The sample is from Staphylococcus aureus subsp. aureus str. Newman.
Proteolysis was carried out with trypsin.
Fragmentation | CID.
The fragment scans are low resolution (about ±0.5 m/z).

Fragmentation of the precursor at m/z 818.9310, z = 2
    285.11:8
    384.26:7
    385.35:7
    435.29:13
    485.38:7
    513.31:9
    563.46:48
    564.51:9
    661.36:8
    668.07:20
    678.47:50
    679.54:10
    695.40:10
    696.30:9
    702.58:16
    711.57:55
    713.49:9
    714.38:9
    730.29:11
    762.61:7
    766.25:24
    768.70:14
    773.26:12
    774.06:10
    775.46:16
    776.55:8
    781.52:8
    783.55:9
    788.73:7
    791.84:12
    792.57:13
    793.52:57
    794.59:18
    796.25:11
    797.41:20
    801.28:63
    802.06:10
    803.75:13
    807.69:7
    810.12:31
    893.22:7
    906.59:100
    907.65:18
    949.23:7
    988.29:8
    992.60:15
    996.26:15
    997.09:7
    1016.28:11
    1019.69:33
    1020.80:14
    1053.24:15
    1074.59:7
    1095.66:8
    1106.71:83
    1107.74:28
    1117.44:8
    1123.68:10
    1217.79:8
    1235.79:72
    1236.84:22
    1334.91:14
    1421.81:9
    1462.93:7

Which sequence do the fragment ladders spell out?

The precursor at m/z 818.9310, charge 2+, has a neutral mass of 1635.847 Da.

Take water plus a proton (19.018) as the start and read the y series from the C-terminus:
y 435.29: +416.27 = an unassigned stretch
y 563.46: +128.17 = K/Q
y 678.47: +115.01 = D
y 793.52: +115.05 = D
y 906.59: +113.07 = L/I
y 1019.69: +113.10 = L/I
y 1106.71: +87.02 = S
y 1235.79: +129.08 = E
y 1334.91: +99.12 = V
y 1421.81: +86.90 = S
From: last y ion; to: whole peptide (MH+); difference: 215.04 = maybe K/Q + S, or N + T; order not shown

Reading from the N-terminal end, the b series starts at a proton (1.007):
b 1074.59: +1073.58 = an unassigned stretch
b 1462.93: +388.34 = an unassigned stretch
Interval from the last b ion to the full peptide (MH+ less H2O): 155.91 = R

Across the two ladders, b 1462.93 to the complement of y 435.29: 260.36 = maybe E + M, or F + L/I, or L/I + M(+15.99), or P + Y; order not shown

Sequence with mass gaps: (215.04 Da)SVESLLDD(K/Q)(260.36 Da)R. Each L may be isoleucine.

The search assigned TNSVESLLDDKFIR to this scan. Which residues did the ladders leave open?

215.04 = TN (calculated 215.091)
260.36 = FI (calculated 260.152)
The peptide's calculated mass is 1635.847 Da.

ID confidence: 99%
Interpreted peaks:
m/z 906.59: y7
m/z 1106.71: y9
m/z 1235.79: y10
m/z 793.52: y6
m/z 711.57: y12(2+)
m/z 678.47: y5
m/z 563.46: y4
m/z 1019.69: y8
m/z 810.12: prec-H2O(2+)
m/z 1107.74: y9 isotope
m/z 1236.84: y10 isotope
m/z 668.07: y11(2+)
m/z 794.59: y6 isotope
m/z 907.65: y7 isotope
m/z 775.46: y6-H2O
m/z 702.58: y12-H2O(2+)
m/z 768.70: y13(2+)
m/z 1020.80: y8 isotope
m/z 1334.91: y11
m/z 435.29: y3
m/z 679.54: y5 isotope
m/z 714.38: b7-NH3
m/z 713.49: b7-H2O
m/z 1421.81: y12
m/z 564.51: y4 isotope
m/z 513.31: b5-H2O
m/z 1217.79: y10-H2O
m/z 285.11: b3-H2O
m/z 661.36: y5-NH3
m/z 1074.59: b10
m/z 384.26: b4-H2O
m/z 1462.93: b13